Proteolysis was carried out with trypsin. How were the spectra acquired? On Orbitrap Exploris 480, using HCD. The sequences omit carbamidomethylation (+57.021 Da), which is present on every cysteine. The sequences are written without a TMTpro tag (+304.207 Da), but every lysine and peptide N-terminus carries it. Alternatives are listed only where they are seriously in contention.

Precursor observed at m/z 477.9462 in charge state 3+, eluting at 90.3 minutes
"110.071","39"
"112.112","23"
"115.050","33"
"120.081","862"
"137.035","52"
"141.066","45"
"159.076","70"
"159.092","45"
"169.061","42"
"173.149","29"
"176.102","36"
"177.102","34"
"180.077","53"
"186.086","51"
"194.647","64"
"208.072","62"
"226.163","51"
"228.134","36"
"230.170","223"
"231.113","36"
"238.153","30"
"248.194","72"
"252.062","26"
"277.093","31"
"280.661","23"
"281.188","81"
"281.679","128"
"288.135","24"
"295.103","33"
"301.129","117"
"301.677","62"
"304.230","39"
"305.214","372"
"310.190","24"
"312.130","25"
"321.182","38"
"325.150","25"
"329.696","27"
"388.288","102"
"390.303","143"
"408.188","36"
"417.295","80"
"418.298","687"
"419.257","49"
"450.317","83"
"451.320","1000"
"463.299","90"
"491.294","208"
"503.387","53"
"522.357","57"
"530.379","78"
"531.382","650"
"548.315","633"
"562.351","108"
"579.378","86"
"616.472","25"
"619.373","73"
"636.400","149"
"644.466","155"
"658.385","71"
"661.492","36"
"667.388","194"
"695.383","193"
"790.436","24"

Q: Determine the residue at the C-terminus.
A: Lysine, written K.

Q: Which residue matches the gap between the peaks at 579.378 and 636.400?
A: The spacing comes out at 57.022. That corresponds to glycine (G), residue mass 57.021.

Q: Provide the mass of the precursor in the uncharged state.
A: First m/z − 1.00728, then × 3: 1430.817 Da.

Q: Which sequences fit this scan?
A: WGFTGQK - 99%

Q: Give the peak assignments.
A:
120.081	imm F
141.066	int(TG-H2O)
159.076	int(TG)
159.092	imm W
186.086	int(GQ)
226.163	y1++
281.679	y2-NH3++
305.214	cleaved tag
310.190	y3-NH3++
451.320	y1
463.299	a1
491.294	b1
548.315	b2
562.351	y2-NH3
579.378	y2
619.373	y3-NH3
636.400	y3
667.388	a3
695.383	b3

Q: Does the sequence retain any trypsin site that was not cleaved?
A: It has none.